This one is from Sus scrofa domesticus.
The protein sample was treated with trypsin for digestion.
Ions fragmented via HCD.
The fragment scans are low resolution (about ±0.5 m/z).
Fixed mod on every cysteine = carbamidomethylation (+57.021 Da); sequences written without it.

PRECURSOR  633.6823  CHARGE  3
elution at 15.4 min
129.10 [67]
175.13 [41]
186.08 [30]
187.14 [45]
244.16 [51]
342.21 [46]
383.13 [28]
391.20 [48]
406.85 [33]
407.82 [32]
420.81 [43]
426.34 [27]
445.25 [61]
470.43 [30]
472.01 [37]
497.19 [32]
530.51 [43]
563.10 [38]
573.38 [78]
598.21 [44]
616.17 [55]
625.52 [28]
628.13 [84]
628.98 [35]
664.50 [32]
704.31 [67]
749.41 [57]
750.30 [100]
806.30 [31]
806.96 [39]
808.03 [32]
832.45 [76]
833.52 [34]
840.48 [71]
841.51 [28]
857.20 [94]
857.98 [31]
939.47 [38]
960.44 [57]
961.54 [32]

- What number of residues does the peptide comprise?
  It contains 16 residues.

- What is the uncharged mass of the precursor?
  The m/z less the proton mass (1.00728), all multiplied by 3, is 1898.025 Da.

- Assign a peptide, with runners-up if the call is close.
  RKPDTIEVQQMKAQAR, probability 99%

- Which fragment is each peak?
  y1: 175.13
y4: 445.25
y5: 573.38
y6: 704.31
y7: 832.45
y8: 960.44
y9(2+): 530.51
b4: 497.19
b7: 840.48
b7(2+): 420.81
b8: 939.47
b8(2+): 470.43
a1: 129.10
b10(2+) or b5: 598.21
y7+i: 833.52
b7+i: 841.51
y8+i: 961.54

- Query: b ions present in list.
  b4, b7 and b8.